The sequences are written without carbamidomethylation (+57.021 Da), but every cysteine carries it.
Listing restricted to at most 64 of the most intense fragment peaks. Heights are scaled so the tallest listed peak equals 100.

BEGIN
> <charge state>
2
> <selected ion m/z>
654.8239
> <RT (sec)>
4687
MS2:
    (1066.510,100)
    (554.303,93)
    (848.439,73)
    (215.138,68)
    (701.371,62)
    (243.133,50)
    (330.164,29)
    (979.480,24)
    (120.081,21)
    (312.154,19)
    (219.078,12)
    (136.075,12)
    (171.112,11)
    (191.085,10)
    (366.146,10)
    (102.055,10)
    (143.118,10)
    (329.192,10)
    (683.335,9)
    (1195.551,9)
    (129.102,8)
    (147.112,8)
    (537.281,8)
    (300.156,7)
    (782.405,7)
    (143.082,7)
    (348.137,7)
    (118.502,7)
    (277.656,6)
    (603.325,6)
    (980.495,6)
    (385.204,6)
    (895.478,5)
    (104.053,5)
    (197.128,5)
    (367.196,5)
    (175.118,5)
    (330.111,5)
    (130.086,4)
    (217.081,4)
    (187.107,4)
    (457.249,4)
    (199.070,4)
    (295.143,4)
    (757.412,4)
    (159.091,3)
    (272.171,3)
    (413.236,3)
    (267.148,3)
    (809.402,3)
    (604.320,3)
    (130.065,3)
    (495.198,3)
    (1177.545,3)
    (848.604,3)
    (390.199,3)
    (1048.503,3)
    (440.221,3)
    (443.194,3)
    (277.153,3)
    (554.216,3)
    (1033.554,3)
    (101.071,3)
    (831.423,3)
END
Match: LESMFFPQGPR
Match confidence: 99%
Modified residues: none; Theoretical neutral mass: 1307.6332 Da; Explained intensity: 79%; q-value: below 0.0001; Protein: ABC transporter domain-containing protein (AXG93_531s1170, A0A176VP08); Location: 410-420; Measured neutral mass: 1307.633 Da
Fragment annotation: 1066.51 y9; 554.30 y5; 848.44 y7; 215.14 a2; 701.37 y6; 243.13 b2; 330.16 b3; 979.48 y8; 120.08 immonium F; 312.15 b3-H2O; 219.08 internal SM; 191.09 internal SM-CO; 366.15 internal SMF; 102.06 immonium E; 329.19 y3; 1195.55 y10; 537.28 y5-NH3; 348.14 internal SMF-H2O; 277.66 y5++; 104.05 immonium M; 175.12 y1; 217.08 internal ES; 457.25 y4; 199.07 internal ES-H2O; 295.14 internal FF; 272.17 y2; 267.15 internal FF-CO; 1177.55 y10-H2O; 1048.50 y9-H2O; 440.22 y4-NH3; 443.19 b4-H2O; 101.07 immonium Q

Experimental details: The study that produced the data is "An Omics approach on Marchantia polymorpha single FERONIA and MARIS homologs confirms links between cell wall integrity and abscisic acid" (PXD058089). This sample is of Marchantia polymorpha origin. Sample details: run type: fraction series; material: thallus with rhizoids; pooled conditions: Tak-1, Tak-2, Mpfer-1, Mpmri-1; extract: strong cation exchange fractionation; fraction: SCX fraction 8. Peptides were generated by digestion with trypsin. Precursors were fragmented using HCD; instrument: Q Exactive Plus.